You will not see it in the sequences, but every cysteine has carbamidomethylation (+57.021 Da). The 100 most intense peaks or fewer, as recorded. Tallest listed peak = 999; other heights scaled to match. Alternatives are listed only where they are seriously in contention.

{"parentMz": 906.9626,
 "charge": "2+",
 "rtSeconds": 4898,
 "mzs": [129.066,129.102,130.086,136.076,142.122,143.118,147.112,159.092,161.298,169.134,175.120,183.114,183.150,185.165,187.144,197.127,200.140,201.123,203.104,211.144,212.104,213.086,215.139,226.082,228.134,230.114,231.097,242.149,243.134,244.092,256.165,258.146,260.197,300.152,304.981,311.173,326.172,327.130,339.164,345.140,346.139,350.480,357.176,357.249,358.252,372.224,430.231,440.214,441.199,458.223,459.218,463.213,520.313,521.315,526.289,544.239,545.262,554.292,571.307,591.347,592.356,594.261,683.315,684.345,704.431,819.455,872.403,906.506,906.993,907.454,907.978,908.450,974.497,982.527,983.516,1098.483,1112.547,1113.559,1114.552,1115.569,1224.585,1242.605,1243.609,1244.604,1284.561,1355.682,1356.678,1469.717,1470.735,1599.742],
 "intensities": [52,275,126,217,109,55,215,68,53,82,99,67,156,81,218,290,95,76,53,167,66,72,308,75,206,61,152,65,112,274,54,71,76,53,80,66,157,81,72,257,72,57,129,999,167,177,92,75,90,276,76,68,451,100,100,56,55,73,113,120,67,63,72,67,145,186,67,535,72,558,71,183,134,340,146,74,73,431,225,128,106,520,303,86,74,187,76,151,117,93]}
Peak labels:
| m/z | ion |
|---|---|
| 147.112 | y1 +K |
| 260.197 | y2 +L |
| 357.249 | y3 +P |
| 520.313 | y4 +Y |
| 591.347 | y5 +A |
| 704.431 | y6 +L |
| 819.455 | y7 +D |
| 982.527 | y8 +Y |
| 1113.559 | y9 +M |
| 1242.605 | y10 +E |
| 1355.682 | y11 +L |
| 1469.717 | y12 +N |
| 215.139 | b2 +IT |
| 458.223 | b4 +EN |
| 571.307 | b5 +L |
| 129.102 | y1-H2O |
| 130.086 | y1-NH3 |
| 1224.585 | y10-H2O |
| 197.127 | b2-H2O |
| 326.172 | b3-H2O |
| 440.214 | b4-H2O |
| 441.199 | b4-NH3 |
| 683.315 | b6-NH3 |
| 187.144 | a2 |
| 430.231 | a4 |
| 183.150 | internal-PL-CO |
| 200.140 | internal-NL-CO |
| 203.104 | internal-TE-CO |
| 211.144 | internal-PL |
| 213.086 | internal-TE-H2O |
| 226.082 | internal-EN-H2O |
| 228.134 | internal-NL |
| 231.097 | internal-TE |
| 243.134 | internal-LE |
| 244.092 | internal-EN |
| 300.152 | internal-DLA |
| 327.130 | internal-TEN-H2O |
| 339.164 | internal-ENL-H2O |
| 345.140 | internal-TEN |
| 357.176 | internal-ENL |
| 136.076 | Y immonium |
| 358.252 | y3 iso1 |
| 521.315 | y4 iso1 |
| 1243.609 | y10 iso1 |
| 1244.604 | y10 iso2 |
| 1356.678 | y11 iso1 |
Likeliest peptide: ITENLEMYDLAYPLK
ID confidence: 0.99
Molecular formula: C83H129N17O26S
Theoretical neutral mass: 1811.9015 Da
Neutral mass: 1811.911 Da
Order not fixed by the main ion series: I1-T2

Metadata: Digestion: trypsin. MS instrument: Q Exactive HF-X | fragmentation: HCD.